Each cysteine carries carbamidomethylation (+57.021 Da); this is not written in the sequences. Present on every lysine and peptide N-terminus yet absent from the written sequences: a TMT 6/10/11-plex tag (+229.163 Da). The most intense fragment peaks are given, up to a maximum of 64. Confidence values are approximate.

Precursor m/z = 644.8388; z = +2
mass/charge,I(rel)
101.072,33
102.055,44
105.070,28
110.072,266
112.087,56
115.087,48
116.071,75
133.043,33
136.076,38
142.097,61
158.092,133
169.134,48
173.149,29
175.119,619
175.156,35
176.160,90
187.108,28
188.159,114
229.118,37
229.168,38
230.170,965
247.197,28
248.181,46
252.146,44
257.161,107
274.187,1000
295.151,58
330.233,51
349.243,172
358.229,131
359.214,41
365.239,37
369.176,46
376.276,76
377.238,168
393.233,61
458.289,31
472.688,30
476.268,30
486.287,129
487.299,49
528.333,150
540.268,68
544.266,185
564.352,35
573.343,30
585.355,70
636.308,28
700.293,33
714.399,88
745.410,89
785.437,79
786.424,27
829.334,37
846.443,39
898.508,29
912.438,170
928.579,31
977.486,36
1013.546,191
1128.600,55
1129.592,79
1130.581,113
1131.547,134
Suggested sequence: FPVGDTMHR 98%
Calculated mass: 1287.6597 Da; Bonds covered: 5 of 8; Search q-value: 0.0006; From protein: Inter-alpha-trypsin inhibitor heavy chain 4 (ITIH4, A0A8C0M760); Precursor neutral mass: 1287.663 Da
Identified fragments: 175.119 [y1], 544.266 [y4], 912.438 [y8], 377.238 [b1], 745.410 [b5], 846.443 [b6], 977.486 [b7], 158.092 [y1-NH3], 295.151 [y2-NH3], 349.243 [a1], 369.176 [internal PVGD], 110.072 [immonium H], 112.087 [immonium R-NH3], 230.170 [cleaved tag]

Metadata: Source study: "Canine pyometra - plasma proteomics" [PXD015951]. Source species: Canis lupus familiaris. Protein cleavage by trypsin. The mass spectrometer used for acquisition was Q Exactive Plus.